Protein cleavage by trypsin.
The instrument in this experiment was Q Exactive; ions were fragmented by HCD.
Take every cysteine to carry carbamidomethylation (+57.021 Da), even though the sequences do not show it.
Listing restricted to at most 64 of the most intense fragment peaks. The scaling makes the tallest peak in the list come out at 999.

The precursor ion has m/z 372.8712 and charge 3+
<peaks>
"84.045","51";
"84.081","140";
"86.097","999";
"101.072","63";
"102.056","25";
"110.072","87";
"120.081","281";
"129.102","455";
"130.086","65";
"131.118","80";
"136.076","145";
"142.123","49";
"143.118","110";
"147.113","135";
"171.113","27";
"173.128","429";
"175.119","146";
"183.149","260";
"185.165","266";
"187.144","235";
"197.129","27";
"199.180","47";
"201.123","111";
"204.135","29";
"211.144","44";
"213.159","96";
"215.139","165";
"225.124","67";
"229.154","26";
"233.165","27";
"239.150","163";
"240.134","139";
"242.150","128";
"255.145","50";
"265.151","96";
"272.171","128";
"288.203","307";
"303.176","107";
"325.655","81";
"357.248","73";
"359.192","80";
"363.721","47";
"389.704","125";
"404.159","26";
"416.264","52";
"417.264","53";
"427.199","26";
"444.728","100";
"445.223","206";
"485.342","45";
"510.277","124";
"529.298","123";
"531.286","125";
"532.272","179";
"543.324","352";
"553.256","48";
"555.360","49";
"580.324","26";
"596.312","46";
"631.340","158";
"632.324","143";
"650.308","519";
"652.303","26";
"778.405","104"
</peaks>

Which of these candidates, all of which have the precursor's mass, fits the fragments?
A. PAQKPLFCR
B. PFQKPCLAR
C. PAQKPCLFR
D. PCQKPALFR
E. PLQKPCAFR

E fits best.

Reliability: very strong, 99%
Fragment matches: 175.12: y1 | 553.26: y4 | 650.31: y5 | 325.66: y5(2+) | 778.41: y6 | 389.70: y6(2+) | 510.28: y8(2+) | 211.14: b2 | 445.22: y7-NH3(2+) | 183.15: a2 | 84.05: immonium Q-NH3 | 84.08: immonium K-NH3 | 86.10: immonium L/I | 101.07: immonium Q | 120.08: immonium F